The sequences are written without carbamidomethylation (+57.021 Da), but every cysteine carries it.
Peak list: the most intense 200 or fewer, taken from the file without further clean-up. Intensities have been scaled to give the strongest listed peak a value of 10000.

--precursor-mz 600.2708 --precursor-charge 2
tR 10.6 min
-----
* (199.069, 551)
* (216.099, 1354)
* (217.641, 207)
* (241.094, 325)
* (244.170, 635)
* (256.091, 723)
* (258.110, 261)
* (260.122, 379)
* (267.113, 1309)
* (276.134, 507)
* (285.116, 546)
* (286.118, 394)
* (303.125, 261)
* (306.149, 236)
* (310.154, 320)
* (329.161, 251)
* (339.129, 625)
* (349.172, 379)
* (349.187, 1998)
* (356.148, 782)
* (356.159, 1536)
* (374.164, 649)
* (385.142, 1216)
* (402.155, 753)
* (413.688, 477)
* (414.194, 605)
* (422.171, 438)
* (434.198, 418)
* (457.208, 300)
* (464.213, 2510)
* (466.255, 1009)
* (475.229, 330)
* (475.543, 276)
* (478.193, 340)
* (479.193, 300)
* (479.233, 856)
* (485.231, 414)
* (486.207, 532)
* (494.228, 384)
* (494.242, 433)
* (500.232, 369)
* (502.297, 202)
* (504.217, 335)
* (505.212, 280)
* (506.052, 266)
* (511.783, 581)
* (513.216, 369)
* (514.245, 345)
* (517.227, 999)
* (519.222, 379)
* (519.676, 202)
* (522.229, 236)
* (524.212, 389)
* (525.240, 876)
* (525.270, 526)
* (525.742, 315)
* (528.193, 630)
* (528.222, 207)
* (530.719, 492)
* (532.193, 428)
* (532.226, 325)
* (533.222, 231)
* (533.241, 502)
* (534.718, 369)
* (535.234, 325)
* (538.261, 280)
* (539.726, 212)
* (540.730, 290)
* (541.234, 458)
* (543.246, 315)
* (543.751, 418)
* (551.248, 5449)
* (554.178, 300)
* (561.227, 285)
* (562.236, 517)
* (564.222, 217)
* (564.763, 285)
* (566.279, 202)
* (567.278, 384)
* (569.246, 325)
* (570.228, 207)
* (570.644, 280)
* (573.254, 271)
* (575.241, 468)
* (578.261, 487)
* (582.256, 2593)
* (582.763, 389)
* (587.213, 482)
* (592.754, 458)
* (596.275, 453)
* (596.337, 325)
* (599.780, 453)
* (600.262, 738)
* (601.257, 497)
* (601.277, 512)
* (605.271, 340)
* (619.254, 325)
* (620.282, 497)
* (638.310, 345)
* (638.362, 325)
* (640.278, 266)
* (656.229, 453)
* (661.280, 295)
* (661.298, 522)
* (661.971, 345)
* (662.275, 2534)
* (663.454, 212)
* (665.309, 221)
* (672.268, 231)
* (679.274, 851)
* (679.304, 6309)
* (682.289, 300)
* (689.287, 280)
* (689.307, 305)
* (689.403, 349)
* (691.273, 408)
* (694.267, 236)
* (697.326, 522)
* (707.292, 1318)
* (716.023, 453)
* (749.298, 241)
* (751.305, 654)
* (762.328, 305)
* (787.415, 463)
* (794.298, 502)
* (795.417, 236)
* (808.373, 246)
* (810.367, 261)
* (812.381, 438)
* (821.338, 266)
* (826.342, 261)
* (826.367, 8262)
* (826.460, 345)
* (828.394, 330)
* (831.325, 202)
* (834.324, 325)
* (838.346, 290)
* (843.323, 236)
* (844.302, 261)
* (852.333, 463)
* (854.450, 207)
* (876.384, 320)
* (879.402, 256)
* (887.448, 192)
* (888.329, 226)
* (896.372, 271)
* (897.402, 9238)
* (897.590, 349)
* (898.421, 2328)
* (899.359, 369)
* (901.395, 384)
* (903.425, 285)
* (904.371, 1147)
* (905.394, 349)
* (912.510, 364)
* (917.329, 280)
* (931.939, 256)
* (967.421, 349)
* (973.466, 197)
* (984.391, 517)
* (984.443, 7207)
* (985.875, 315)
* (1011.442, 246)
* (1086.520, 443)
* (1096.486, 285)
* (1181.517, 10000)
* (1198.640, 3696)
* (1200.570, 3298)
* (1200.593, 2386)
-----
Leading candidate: NTSAFQSDAMK
Posterior probability: 99%
PTMs: none; Precursor mass error: -1.5 ppm; Explained intensity: 42%; Backbone bonds with an ion: 8 of 10; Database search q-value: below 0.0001; Protein: Peptidase M60 domain-containing protein (Amuc_0627, B2UPI7); Protein positions: 48-58; Neutral mass: 1198.527 Da
Identified fragments:
mz,ion
349.19,y3
464.21,y4
551.25,y5
679.30,y6
826.37,y7
413.69,y7^2
897.40,y8
984.44,y9
543.25,y10^2
216.10,b2
303.13,b3
374.16,b4
533.24,y5-H2O
661.30,y6-H2O
662.28,y6-NH3
808.37,y7-H2O
879.40,y8-H2O
967.42,y9-NH3
199.07,b2-NH3
285.12,b3-H2O
356.16,b4-H2O
834.32,b8-NH3
904.37,b9-H2O
600.26,precursor^2
260.12,internal TSA
276.13,internal FQ
402.16,internal QSDA
434.20,internal SAFQ
478.19,internal FQSD
543.75,y10^2 13C

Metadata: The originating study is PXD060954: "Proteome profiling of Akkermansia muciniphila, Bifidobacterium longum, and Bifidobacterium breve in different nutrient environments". The sample derives from Akkermansia muciniphila ATCC BAA-835. Sample details: strain: ATCC BAA-835; treatment: monoculture; medium: BHI base medium; material: cell pellet; time: 24 h. Enzyme used for proteolysis: trypsin. What were the spectra measured on? timsTOF Pro.